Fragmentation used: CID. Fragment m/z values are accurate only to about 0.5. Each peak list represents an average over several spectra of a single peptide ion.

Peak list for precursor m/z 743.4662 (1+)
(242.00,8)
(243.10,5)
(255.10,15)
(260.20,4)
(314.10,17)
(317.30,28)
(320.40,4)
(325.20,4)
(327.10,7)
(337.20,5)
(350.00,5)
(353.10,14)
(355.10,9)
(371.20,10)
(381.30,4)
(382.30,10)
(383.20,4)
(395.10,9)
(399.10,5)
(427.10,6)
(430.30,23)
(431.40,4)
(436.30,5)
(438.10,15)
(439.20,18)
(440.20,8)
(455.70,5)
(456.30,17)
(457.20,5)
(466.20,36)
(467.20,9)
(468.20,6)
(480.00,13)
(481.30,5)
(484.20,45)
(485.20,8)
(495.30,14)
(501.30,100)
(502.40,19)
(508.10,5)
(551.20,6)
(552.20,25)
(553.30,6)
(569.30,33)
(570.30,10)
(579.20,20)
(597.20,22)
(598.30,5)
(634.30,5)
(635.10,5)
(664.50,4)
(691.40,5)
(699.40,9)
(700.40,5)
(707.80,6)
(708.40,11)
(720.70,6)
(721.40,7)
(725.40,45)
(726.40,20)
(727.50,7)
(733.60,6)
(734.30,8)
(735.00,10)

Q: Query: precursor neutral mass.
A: 742.459 Da, obtained as 1 × (m/z − 1.00728).

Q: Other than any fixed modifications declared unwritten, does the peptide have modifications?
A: Nope.

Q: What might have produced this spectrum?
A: LEALGIK (0.99)

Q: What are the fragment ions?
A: 430.30 is y4; 501.30 is y5 +A; 314.10 is b3 +LEA; 484.20 is b5 +LG; 466.20 is b5-H2O; 456.30 is a5; 569.30 is a6; 725.40 is p-H2O; 431.40 is y4 M+1; 467.20 is b5-H2O M+1; 485.20 is b5 M+1; 502.40 is y5 M+1

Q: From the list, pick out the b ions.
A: b3 and b5.

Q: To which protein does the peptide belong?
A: Erythronate-4-phosphate dehydrogenase (pdxB, P05459), residues 135 to 141.

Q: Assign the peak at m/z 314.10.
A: The peak at m/z 314.10 is assigned to b3, which represents the first 3 residues (LEA), charge 1+.

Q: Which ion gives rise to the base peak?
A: Ion: y5. m/z: 501.30. Corresponds to the last 5 residues (ALGIK), charge 1+.